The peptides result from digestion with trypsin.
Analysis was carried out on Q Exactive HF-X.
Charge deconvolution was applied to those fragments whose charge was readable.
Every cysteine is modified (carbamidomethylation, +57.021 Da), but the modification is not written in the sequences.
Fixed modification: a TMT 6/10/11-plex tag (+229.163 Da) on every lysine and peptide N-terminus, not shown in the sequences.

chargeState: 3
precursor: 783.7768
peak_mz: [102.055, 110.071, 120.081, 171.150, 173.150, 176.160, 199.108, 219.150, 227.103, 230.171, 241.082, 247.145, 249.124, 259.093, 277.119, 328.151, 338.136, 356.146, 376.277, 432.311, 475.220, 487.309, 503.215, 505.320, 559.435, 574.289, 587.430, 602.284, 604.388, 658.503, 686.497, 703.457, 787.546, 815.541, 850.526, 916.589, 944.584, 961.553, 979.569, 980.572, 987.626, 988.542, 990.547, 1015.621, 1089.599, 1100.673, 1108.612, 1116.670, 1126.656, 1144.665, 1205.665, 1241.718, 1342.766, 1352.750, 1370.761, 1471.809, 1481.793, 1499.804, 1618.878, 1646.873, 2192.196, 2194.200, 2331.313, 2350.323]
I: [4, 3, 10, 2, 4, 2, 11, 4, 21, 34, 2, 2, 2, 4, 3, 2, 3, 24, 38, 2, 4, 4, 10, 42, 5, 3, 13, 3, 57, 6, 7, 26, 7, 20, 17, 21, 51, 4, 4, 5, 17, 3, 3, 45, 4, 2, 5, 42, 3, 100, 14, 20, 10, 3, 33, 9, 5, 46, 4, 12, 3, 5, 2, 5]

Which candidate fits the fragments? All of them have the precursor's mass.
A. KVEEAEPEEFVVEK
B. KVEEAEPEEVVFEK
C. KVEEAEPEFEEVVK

Result: A, KVEEAEPEEFVVEK.

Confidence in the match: 99%
Fragment matches: 376.28 -> y1, 505.32 -> y2, 604.39 -> y3, 703.46 -> y4, 850.53 -> y5, 979.57 -> y6, 1108.61 -> y7, 1205.67 -> y8, 587.43 -> b1, 686.50 -> b2, 815.54 -> b3, 944.58 -> b4, 1015.62 -> b5, 1144.67 -> b6, 1241.72 -> b7, 1370.76 -> b8, 1499.80 -> b9, 1646.87 -> b10, 487.31 -> y2-H2O, 961.55 -> y6-H2O, 1126.66 -> b6-H2O, 1352.75 -> b8-H2O, 1481.79 -> b9-H2O, 559.44 -> a1, 658.50 -> a2, 787.55 -> a3, 916.59 -> a4, 987.63 -> a5, 1116.67 -> a6, 1342.77 -> a8, 1471.81 -> a9, 1618.88 -> a10, 199.11 -> int(EP-CO), 219.15 -> int(FV-CO), 227.10 -> int(EP), 241.08 -> int(EE-H2O), 247.15 -> int(FV), 249.12 -> int(EF-CO), 259.09 -> int(EE), 277.12 -> int(EF), 338.14 -> int(EPE-H2O), 356.15 -> int(EPE), 503.22 -> int(PEEF), 602.28 -> int(PEEFV), 102.06 -> E immonium, 120.08 -> F immonium, 230.17 -> intact tag, 980.57 -> y6 M+1